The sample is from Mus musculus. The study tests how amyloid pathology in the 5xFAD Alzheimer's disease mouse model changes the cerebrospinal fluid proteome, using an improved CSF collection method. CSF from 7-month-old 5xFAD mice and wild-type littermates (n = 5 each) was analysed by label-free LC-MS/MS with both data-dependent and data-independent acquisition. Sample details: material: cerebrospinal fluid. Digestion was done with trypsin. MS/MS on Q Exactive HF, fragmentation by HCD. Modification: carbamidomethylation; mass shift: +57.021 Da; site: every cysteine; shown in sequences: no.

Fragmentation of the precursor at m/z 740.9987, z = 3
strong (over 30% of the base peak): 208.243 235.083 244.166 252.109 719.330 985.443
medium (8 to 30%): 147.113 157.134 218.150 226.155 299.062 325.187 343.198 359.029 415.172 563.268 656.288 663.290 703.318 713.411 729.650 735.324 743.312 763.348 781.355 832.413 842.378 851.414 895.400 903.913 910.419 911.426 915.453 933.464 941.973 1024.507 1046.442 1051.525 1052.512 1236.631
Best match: none found